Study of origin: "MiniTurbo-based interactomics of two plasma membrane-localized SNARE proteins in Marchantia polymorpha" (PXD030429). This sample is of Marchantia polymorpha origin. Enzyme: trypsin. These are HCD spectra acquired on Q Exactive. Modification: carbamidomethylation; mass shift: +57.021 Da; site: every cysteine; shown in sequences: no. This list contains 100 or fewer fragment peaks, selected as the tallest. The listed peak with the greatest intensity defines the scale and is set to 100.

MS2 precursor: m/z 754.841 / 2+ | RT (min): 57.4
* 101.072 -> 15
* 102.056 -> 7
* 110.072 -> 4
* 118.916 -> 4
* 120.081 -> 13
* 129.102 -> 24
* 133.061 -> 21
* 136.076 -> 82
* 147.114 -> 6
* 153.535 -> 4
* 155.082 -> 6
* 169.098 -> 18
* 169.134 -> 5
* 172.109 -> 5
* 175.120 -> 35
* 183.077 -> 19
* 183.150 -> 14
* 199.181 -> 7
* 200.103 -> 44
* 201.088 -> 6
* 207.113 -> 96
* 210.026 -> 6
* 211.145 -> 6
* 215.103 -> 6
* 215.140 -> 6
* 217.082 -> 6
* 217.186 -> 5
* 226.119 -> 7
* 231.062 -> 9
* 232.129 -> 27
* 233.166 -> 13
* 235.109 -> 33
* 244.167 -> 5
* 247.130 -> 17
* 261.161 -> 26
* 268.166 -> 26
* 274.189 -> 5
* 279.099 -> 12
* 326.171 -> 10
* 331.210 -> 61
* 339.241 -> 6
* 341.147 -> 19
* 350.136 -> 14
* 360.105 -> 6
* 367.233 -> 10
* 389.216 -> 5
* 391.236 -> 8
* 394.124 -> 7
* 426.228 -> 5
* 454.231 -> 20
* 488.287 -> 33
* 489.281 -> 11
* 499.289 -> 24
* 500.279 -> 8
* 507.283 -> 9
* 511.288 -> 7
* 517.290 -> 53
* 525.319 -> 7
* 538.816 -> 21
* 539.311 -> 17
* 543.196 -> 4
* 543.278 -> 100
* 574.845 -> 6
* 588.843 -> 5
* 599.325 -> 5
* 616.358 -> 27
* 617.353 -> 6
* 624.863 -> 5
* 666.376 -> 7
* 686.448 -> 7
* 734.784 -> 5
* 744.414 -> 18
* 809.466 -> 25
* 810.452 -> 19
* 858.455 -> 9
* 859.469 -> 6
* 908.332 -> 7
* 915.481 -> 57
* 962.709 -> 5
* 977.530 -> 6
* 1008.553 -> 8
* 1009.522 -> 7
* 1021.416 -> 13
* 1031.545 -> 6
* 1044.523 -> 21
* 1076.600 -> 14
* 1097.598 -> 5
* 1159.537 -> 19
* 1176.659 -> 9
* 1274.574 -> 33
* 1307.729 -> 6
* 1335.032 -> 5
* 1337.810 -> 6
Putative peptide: AYDDEGNQVWGVR, almost certain
Molecular formula: C65H93N19O23
Monoisotopic mass: 1507.6692 Da
Source protein: Chromophore lyase CRL, chloroplastic (AXG93_1712s1180, A0A176VYS9)
Neutral mass: 1507.667 Da
Order not fixed by the main ion series: A1-Y2
Ions assigned: 207.113 is a2; 136.076 is Imm-Y; 331.210 is y3; 915.481 is y8; 517.290 is y4; 175.120 is y1; 1274.574 is y11; 235.109 is b2; 616.358 is y5; 1044.523 is y9; 744.414 is y6; 101.072 is Imm-Q; 350.136 is b3; 858.455 is y7; 102.056 is Imm-E; 394.124 is internal YDD; 360.105 is internal DDE; 599.325 is y5-NH3; 274.189 is y2